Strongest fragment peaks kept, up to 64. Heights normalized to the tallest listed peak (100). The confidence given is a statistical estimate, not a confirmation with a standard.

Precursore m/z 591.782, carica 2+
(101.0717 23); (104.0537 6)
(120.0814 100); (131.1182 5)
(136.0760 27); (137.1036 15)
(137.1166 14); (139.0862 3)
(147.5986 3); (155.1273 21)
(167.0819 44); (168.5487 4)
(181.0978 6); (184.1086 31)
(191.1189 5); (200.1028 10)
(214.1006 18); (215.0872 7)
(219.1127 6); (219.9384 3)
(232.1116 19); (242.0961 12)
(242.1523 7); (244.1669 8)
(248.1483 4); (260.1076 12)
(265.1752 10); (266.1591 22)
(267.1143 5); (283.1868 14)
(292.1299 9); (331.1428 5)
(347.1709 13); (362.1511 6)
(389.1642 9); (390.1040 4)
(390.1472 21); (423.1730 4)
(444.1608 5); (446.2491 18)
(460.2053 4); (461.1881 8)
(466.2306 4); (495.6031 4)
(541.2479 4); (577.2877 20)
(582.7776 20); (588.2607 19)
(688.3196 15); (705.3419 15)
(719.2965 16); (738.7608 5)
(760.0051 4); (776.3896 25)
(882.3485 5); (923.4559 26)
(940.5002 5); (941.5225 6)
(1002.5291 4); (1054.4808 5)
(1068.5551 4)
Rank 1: QMFAQMYQK[Label:13C(6)15N(2)], very high
Molecular formula: C46[13C]6H79N11[15N]2O14S2
Theoretical neutral mass: 1181.5453 Da
Explained intensity: 72%
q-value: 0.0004
From protein: Annexin A7 (ANXA7, P20073)
Position in protein: 456-464
Protein's organism: Homo sapiens
Neutral mass: 1181.549 Da
Stretches of unproven order: none
Interpreted peaks: 101.0717 is a1, 104.0537 is immonium M, 120.0814 is immonium F, 136.0760 is immonium Y, 137.1166 is y1-H2O, 155.1273 is y1, 191.1189 is int. FA-CO, 200.1028 is int. AQ, 219.1127 is int. FA, 232.1116 is a2, 242.0961 is b2-H2O, 260.1076 is b2, 265.1752 is y2-H2O, 266.1591 is y2-NH3, 283.1868 is y2, 292.1299 is int. YQ, 331.1428 is int. AQM, 347.1709 is int. FAQ, 389.1642 is b3-H2O, 390.1472 is b3-NH3, 423.1730 is int. QMY, 446.2491 is y3, 460.2053 is b4-H2O, 461.1881 is b4-NH3, 577.2877 is y4, 582.7776 is precursor-H2O^2, 588.2607 is b5-H2O, 688.3196 is y5-NH3, 705.3419 is y5, 719.2965 is b6-H2O, 776.3896 is y6, 882.3485 is b7-H2O, 923.4559 is y7, 1054.4808 is y8

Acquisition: Taxon: Homo sapiens. Sample conditions: strain: MKN-74; material: cells; health: stomach cancer; fraction: fraction 7. Proteolysis: trypsin. The peptide ions were fragmented by HCD; the mass spectrometer was Q Exactive.